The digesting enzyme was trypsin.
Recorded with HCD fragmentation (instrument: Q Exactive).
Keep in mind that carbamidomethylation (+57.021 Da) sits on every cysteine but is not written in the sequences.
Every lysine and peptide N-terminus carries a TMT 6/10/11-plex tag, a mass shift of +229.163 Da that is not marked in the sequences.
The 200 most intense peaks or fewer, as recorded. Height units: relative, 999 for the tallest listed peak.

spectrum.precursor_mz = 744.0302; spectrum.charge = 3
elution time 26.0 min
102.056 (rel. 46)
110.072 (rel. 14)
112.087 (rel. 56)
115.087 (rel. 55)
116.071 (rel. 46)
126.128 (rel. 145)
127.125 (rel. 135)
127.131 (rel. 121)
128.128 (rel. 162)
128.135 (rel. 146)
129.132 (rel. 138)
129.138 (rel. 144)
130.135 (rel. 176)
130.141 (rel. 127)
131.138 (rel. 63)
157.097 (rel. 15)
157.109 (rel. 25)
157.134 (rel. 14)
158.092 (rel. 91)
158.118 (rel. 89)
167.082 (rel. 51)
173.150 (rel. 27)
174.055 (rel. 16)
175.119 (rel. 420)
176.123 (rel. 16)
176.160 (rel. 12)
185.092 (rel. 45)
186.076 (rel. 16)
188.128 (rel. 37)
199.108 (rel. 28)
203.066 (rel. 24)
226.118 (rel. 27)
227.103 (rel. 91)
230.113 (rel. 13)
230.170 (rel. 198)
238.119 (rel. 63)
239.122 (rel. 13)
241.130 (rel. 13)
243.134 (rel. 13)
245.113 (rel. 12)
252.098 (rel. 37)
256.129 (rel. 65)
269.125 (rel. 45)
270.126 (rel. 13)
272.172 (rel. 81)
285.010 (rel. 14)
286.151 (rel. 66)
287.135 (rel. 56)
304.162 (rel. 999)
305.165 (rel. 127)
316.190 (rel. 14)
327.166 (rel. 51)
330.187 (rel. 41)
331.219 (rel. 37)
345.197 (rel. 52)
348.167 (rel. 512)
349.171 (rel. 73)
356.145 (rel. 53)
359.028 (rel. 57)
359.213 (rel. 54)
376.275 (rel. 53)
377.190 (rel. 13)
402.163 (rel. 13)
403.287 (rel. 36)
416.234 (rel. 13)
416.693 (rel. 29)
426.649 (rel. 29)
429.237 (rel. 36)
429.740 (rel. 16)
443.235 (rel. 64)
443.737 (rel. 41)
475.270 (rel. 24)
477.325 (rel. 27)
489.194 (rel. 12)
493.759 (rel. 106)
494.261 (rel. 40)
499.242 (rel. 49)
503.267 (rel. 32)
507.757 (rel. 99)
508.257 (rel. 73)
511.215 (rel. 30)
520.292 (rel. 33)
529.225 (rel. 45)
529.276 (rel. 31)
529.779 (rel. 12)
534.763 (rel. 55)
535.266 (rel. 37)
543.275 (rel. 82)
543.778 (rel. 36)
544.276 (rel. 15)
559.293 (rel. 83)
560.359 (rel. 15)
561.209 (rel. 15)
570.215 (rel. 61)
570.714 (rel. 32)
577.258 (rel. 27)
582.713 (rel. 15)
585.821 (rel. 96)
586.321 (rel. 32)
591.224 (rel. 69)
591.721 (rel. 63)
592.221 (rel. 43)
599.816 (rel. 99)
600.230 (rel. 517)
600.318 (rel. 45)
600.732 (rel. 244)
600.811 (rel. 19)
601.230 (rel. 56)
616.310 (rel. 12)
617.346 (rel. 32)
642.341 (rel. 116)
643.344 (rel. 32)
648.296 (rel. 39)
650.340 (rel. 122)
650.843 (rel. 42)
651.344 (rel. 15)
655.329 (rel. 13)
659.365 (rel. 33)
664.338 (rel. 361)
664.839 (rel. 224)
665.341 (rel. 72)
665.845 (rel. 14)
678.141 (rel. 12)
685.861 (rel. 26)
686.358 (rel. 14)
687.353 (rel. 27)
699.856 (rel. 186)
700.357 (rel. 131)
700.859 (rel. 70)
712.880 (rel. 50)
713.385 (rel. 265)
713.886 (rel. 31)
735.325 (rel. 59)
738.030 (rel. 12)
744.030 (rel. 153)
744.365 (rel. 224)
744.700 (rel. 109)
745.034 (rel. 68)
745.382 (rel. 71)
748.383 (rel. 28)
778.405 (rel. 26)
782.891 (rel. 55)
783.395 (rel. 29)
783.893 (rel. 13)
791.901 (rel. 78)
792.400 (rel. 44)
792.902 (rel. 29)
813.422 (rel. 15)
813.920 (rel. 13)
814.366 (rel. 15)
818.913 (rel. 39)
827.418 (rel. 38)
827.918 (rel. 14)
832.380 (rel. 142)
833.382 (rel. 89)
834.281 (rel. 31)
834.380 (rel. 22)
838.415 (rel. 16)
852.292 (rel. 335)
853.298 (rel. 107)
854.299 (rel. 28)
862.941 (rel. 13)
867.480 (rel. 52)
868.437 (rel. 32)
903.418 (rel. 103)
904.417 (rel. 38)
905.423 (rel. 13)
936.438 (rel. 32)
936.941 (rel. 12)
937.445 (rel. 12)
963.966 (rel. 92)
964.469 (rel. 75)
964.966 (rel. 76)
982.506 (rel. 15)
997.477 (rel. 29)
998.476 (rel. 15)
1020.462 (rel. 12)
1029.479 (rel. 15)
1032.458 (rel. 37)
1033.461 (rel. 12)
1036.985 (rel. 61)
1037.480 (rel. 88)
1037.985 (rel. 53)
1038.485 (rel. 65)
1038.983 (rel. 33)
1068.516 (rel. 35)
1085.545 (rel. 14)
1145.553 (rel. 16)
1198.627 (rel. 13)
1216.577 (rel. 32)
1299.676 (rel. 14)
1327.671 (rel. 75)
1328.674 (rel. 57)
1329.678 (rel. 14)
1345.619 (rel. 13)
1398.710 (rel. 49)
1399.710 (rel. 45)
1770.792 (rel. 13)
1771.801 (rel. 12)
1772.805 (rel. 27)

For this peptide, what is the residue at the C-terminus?
R = arginine.

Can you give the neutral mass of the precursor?
M = (m/z − 1.00728) × 3 = 2229.069 Da.

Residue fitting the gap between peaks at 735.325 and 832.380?
gap=97.055; residue=proline (P); residue mass=97.053

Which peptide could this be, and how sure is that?
EGSRPEEALEAPSAASDER
Estimated confidence: firm
Other candidates: none

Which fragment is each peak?
102.056 imm E, 112.087 imm R-NH3, 126.128 reporter ion, 127.125 reporter ion, 127.131 reporter ion, 128.128 reporter ion, 128.135 reporter ion, 129.132 reporter ion, 129.138 reporter ion, 130.135 reporter ion, 130.141 reporter ion, 131.138 reporter ion, 157.097 int. PS-CO, 157.109 y1-H2O, 158.092 y1-NH3, 167.082 int. PS-H2O, 175.119 y1, 176.123 y1 iso1, 185.092 int. PS, 199.108 int. PE-CO, 203.066 int. SD, 227.103 int. PE, 230.113 int. SAA, 230.170 whole tag, 238.119 int. APS-H2O, 239.122 int. APS-H2O iso1, 243.134 int. LE, 256.129 int. APS, 286.151 y2-H2O, 287.135 y2-NH3, 304.162 y2, 305.165 y2 iso1, 327.166 int. APSA, 330.187 b4 2+, 331.219 a1, 356.145 int. PEE, 359.213 b1, 402.163 y3-NH3, 416.234 b2, 416.693 y8 2+, 443.235 b6 2+, 443.737 b6 2+ iso1, 475.270 a3, 489.194 y4-NH3, 499.242 b7-NH3 2+, 503.267 b3, 507.757 b7 2+, 508.257 b7 2+ iso1, 529.225 int. PSAASD, 534.763 b8-NH3 2+, 535.266 b8-NH3 2+ iso1, 543.275 b8 2+, 543.778 b8 2+ iso1, 544.276 b8 2+ iso2, 577.258 y5, 599.816 b9 2+, 600.318 b9 2+ iso1, 642.341 b4-NH3, 643.344 b4-NH3 iso1, 648.296 y6, 655.329 b10-H2O 2+, 659.365 b4, 664.338 b10 2+, 664.839 b10 2+ iso1, 665.341 b10 2+ iso2, 665.845 b10 2+ iso3, 699.856 b11 2+, 700.357 b11 2+ iso1, 700.859 b11 2+ iso2, 735.325 y7, 738.030 parent-H2O 3+, 744.030 parent 3+, 744.365 parent 3+ iso1, 744.700 parent 3+ iso2, 745.034 parent 3+ iso3, 748.383 b12 2+, 782.891 b13-H2O 2+, 783.395 b13-H2O 2+ iso1, 783.893 b13-H2O 2+ iso2, 791.901 b13 2+, 792.400 b13 2+ iso1, 792.902 b13 2+ iso2, 814.366 y8-H2O, 818.913 b14-NH3 2+, 827.418 b14 2+, 827.918 b14 2+ iso1, 832.380 y8, 833.382 y8 iso1, 834.380 y8 iso2, 862.941 b15 2+, 868.437 b6-NH3, 903.418 y9, 904.417 y9 iso1, 905.423 y9 iso2, 936.438 y18 2+, 936.941 y18 2+ iso1, 937.445 y18 2+ iso2, 963.966 b17 2+, 964.469 b17 2+ iso1, 964.966 b17 2+ iso2, 997.477 b7-NH3, 998.476 b7-NH3 iso1, 1032.458 y10, 1033.461 y10 iso1, 1068.516 b8-NH3, 1085.545 b8, 1145.553 y11, 1198.627 b9, 1216.577 y12, 1299.676 a10, 1327.671 b10, 1328.674 b10 iso1, 1329.678 b10 iso2, 1345.619 y13, 1398.710 b11, 1399.710 b11 iso1

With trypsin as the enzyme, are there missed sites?
There are none.

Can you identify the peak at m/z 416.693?
You are looking at y8 2+ at m/z 416.693, which corresponds to the last 8 residues (PSAASDER), charge 2+.